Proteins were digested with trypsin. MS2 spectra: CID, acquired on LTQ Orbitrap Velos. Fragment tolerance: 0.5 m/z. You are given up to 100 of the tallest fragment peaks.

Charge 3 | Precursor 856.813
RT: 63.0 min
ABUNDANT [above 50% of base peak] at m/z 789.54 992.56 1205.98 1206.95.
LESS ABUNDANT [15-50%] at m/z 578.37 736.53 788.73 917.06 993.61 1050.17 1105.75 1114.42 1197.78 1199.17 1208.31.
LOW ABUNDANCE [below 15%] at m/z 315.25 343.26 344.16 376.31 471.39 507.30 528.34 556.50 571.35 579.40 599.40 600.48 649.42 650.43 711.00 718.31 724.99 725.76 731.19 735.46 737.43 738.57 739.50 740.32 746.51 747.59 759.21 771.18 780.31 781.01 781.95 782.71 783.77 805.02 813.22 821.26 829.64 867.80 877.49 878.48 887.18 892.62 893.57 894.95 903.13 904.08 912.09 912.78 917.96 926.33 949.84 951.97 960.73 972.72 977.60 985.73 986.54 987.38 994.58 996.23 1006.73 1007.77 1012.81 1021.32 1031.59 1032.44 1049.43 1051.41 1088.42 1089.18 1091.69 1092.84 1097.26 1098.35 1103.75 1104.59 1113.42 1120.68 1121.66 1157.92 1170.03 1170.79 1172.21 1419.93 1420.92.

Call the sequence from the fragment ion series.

Precursor neutral mass is 2567.417 Da (m/z 856.813, charge state 3+).

From the C-terminus, the y series, with water plus one proton (19.018) as its origin:
y1 376.31: +357.29 = K(+229.16)
y2 507.30: +130.99 = M
y3 578.37: +71.07 = A
y4 649.42: +71.05 = A
y5 736.53: +87.11 = S
y 892.62: +156.09 = tentatively R, or G + V, order unknown
y 1120.68: +228.06 = tentatively D + L/I, or E + V, or M + P, or N + N, order unknown
From the final y ion to the whole peptide (MH+): 1447.74 = a stretch of undetermined residues

b fragments, read from the N-terminus, starting with one proton (1.007):
b1 343.26: +342.25 = L/I with the terminal +229.16
b2 471.39: +128.13 = Q
b3 528.34: +56.95 = G
b4 599.40: +71.06 = A
b5 746.51: +147.11 = F
b6 877.49: +130.98 = M
b7 992.56: +115.07 = D
b8 1091.69: +99.13 = V

From b 1091.69, y 1120.68 and the neutral mass: 357.06 = K(+229.16)

These singly charged ions give only part of the sequence: [TMT6plex]-LQGAFMDVK[TMT6plex](228.06 Da)(156.09 Da)SAAMK[TMT6plex]. Any L could be I.

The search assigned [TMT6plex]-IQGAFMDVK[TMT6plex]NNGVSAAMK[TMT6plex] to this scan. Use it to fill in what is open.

- NN: calculated 228.086, observed 228.06
- GV: calculated 156.090, observed 156.09
Peptide mass: 2567.417 Da (calculated).

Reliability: almost certain
Peak labels:
mz,ion
376.31,y1+
507.30,y2+
578.37,y3+
649.42,y4+
736.53,y5+
892.62,y7+
1120.68,y9+
739.50,y10++
912.09,y13++
985.73,y14++
1021.32,y15++
343.26,b1+
471.39,b2+
528.34,b3+
599.40,b4+
746.51,b5+
877.49,b6+
992.56,b7+
1091.69,b8+
724.99,b9++
781.95,b10++
867.80,b12++
917.06,b13++
960.73,b14++
996.23,b15++
1031.59,b16++
1097.26,b17++
903.13,y13-H2O++
315.25,a1+
579.40,y3+ isotope
600.48,b4+ isotope
650.43,y4+ isotope
737.43,y5+ isotope
747.59,b5+ isotope
893.57,y7+ isotope
993.61,b7+ isotope
1092.84,b8+ isotope
1121.66,y9+ isotope